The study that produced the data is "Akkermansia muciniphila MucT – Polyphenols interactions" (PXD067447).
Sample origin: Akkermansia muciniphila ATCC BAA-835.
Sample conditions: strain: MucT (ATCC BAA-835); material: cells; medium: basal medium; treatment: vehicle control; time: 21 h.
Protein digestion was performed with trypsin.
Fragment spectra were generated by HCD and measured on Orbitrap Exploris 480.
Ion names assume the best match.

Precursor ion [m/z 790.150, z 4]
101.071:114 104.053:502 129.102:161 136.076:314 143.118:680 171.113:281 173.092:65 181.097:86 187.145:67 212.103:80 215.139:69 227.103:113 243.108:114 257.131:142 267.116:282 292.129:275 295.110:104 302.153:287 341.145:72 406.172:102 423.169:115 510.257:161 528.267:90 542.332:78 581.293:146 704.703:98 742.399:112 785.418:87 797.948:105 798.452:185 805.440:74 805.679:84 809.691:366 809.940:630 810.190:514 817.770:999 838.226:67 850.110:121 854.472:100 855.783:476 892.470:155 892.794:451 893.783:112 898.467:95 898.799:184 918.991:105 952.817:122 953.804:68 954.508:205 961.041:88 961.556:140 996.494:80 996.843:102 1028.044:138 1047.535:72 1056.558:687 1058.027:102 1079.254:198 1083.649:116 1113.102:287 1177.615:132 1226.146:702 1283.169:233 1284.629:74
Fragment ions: 854.472 -> y15++; 918.991 -> y16++ +E; 954.508 -> y17++ +A; 1028.044 -> y18++ +F; 1056.558 -> y19++ +G; 704.703 -> y19+++; 1113.102 -> y20++ +L; 742.399 -> y20+++; 1177.615 -> y21++ +E; 785.418 -> y21+++; 1226.146 -> y22++ +P; 817.770 -> y22+++; 1283.169 -> y23++ +N; 855.783 -> y23+++; 898.467 -> y24+++ +Q; 952.817 -> y25+++ +Y; 996.494 -> y26+++ +M; 171.113 -> b2 +GI; 302.153 -> b3 +M; 1047.535 -> y19-H2O++; 143.118 -> a2; 212.103 -> internal NP; 227.103 -> internal PE; 243.108 -> internal QN; 267.116 -> internal MY-CO; 292.129 -> internal YQ; 295.110 -> internal MY; 341.145 -> internal NPE; 406.172 -> internal YQN; 423.169 -> internal MYQ; 101.071 -> immonium Q; 104.053 -> immonium M; 136.076 -> immonium Y; 898.799 -> y24+++ iso1
Candidate sequences:
1) GIMYQNPELGFAEKAAGFAQRIREALNY (0.90)
Formula: C142H217N39O41S; Monoisotopic mass: 3156.5815 Da; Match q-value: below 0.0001; Precursor neutral mass: 3156.571 Da; Stretches of unproven order: G1-I2, K14-Y28